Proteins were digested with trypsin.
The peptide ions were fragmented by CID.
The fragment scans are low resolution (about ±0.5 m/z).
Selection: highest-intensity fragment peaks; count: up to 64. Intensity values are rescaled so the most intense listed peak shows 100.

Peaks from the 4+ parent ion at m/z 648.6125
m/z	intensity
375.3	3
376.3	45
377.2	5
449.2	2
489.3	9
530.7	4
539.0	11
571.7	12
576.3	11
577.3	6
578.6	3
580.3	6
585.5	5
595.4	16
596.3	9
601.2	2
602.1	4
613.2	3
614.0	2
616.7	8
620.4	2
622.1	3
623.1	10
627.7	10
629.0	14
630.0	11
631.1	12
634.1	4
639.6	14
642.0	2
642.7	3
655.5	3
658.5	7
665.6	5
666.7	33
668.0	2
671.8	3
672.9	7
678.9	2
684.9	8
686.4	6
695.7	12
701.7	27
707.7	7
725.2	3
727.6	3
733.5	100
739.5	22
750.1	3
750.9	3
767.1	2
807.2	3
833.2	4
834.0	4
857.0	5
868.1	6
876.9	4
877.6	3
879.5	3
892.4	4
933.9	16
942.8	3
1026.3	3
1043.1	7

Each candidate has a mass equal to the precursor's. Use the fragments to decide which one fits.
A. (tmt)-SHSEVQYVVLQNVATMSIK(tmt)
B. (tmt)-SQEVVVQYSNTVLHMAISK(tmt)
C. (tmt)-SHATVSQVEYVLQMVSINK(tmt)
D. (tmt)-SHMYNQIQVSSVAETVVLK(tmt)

(tmt)-SHSEVQYVVLQNVATMSIK(tmt), labeled A. Matches (b and y ions) = 16 for A, 4 for B, 5 for C and 6 for D.

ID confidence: 0.99
Peak annotations: [(376.3, "y1"), (489.3, "y2"), (576.3, "y3"), (686.4, "b10(2+)"), (857.0, "b13(2+)"), (933.9, "b15-H2O(2+)"), (377.2, "y1+i"), (577.3, "y3+i")]